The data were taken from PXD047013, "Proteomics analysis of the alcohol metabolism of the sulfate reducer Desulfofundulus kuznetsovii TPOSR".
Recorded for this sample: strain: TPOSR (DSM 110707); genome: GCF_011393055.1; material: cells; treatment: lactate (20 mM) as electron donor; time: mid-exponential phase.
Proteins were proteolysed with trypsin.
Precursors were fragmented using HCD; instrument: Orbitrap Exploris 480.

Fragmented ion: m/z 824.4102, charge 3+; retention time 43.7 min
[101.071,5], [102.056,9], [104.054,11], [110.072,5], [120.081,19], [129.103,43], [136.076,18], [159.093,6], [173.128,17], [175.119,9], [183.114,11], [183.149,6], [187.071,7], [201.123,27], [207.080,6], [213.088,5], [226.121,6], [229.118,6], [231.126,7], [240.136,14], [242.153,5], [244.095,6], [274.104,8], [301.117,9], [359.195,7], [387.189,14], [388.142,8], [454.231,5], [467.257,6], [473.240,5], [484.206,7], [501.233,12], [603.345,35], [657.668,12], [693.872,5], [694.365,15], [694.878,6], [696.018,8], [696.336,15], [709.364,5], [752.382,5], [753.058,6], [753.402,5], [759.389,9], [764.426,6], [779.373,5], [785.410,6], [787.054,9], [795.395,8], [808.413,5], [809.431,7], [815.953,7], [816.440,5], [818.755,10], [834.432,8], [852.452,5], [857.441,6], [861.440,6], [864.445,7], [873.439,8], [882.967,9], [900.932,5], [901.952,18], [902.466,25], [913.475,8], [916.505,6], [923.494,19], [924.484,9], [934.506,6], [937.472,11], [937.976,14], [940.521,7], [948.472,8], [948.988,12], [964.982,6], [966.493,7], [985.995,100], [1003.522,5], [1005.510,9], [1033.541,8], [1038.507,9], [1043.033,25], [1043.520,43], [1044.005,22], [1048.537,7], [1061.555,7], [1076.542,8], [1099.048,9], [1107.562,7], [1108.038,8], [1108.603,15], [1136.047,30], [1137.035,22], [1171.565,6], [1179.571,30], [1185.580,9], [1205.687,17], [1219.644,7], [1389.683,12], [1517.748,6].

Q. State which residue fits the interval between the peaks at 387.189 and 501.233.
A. The gap equals 114.044 and corresponds to asparagine (N), which has a residue mass of 114.043.

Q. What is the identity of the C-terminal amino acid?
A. Glycine (G)

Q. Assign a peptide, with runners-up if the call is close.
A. LSGENPAGVEKGFFDKVRDAFMG 99%

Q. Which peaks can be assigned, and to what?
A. [(102.056, "immonium E"), (104.054, "immonium M"), (120.081, "immonium F"), (173.128, "a2"), (183.114, "b2-H2O"), (201.123, "b2"), (207.080, "y2"), (226.121, "internal PAG"), (240.136, "b3-H2O"), (274.104, "internal SGE"), (301.117, "internal GEN"), (359.195, "a4"), (387.189, "b4"), (454.231, "internal PAGVE"), (473.240, "a5"), (484.206, "b5-NH3"), (501.233, "b5"), (759.389, "y13++"), (795.395, "y7"), (864.445, "y15-H2O++"), (873.439, "y15++"), (901.952, "y16++"), (923.494, "y8"), (937.472, "y17++"), (937.976, "y17++ iso1"), (966.493, "b18++"), (985.995, "y18++"), (1038.507, "y9"), (1043.033, "y19++"), (1136.047, "y21++"), (1179.571, "y22++"), (1185.580, "y10"), (1389.683, "y12"), (1517.748, "y13")]

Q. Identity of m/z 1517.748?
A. The m/z 1517.748 peak is y13, meaning the last 13 residues (KGFFDKVRDAFMG), charge 1+.

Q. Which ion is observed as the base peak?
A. The signal at m/z 985.995 corresponds to y18++, namely the last 18 residues (PAGVEKGFFDKVRDAFMG), charge 2+.